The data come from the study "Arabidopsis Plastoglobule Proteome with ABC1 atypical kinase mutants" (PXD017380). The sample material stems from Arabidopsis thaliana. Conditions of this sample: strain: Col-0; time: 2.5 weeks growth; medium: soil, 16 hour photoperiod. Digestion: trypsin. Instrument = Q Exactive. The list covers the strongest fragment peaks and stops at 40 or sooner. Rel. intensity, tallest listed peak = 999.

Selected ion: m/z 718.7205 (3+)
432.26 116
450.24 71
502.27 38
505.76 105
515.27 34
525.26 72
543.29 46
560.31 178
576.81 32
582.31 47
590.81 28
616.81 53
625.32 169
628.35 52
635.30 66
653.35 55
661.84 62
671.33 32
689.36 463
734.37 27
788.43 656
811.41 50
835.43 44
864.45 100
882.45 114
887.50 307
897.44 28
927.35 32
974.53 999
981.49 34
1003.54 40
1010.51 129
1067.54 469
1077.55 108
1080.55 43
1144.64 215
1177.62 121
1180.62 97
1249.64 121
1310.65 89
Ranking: {"LM[Oxidation]LAHAASAQGISVVEQVTGR": "high, 99%"}
PTMs: oxidation on M2
Intensity explained: 83%
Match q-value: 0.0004
Assigned peaks: 432.26 y4, 560.31 y5, 689.36 y6, 788.43 y7, 887.50 y8, 974.53 y9, 1144.64 y11, 582.31 b5, 653.35 b6, 811.41 b8, 882.45 b9, 1010.51 b10, 505.76 b10++, 1067.54 b11, 1180.62 b12, 590.81 b12++, 543.29 y5-NH3, 864.45 b9-H2O, 1003.54 b11-CH4SO, 525.26 b11-H2O++, 1249.64 b13-H2O, 625.32 b13-H2O++, 981.49 b20-H2O++